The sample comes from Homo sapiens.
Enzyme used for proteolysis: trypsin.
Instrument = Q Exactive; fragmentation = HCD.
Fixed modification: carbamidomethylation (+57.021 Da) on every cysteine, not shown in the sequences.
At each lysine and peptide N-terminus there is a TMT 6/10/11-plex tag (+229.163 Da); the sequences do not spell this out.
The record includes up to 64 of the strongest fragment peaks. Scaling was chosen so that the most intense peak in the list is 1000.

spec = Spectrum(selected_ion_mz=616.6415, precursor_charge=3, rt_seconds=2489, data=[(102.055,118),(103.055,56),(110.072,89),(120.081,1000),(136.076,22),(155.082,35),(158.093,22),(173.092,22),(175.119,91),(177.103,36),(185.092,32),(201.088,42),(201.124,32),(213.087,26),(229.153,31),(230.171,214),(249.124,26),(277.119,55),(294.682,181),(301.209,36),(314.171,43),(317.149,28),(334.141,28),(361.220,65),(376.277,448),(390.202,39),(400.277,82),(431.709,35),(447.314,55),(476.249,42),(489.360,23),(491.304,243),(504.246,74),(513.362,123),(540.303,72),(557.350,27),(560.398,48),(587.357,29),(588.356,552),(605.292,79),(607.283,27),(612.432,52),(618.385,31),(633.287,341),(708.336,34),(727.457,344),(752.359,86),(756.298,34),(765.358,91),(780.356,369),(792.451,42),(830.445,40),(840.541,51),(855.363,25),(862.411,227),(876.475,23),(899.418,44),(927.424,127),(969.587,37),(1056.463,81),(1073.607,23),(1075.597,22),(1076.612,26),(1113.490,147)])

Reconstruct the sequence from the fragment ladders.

The 3+ precursor at m/z 616.6415 corresponds to a neutral mass of 1846.903 Da.

In the y series, reading runs from the C-terminus and begins at water plus a proton (19.018):
y1 376.277: +357.259 = K(+229.16)
y2 491.304: +115.027 = D
y3 588.356: +97.052 = P
y5 792.451: +204.095 = a gap that may be F + G (this step gives no order)
From the last y ion to the intact peptide (MH+): 1055.46 = a gap that this step does not resolve

b ions: N-terminus first, starting mass one proton (1.007):
b1 390.202: +389.195 = C(+57.02) with the terminal +229.16
b2 504.246: +114.044 = N
b3 633.287: +129.041 = E
b4 780.356: +147.069 = F
b5 927.424: +147.068 = F
b6 1056.463: +129.039 = E
b7 1113.490: +57.027 = G

Across the two ladders, b 1113.490 to the complement of y 588.356: 147.07 = F

The spectrum matches CNEFFEGFPDK, whose calculated mass is 1846.897 Da.

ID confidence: 0.99
Peak assignments: 376.277 = y1; 491.304 = y2; 588.356 = y3; 294.682 = y3^2; 792.451 = y5; 390.202 = b1; 504.246 = b2; 633.287 = b3; 780.356 = b4; 927.424 = b5; 1056.463 = b6; 1113.490 = b7; 476.249 = a2; 605.292 = a3; 752.359 = a4; 185.092 = internal PD-28; 213.087 = internal PD; 249.124 = internal EF-28; 277.119 = internal EF; 334.141 = internal FEG; 102.055 = imm. E; 120.081 = imm. F; 230.171 = intact tag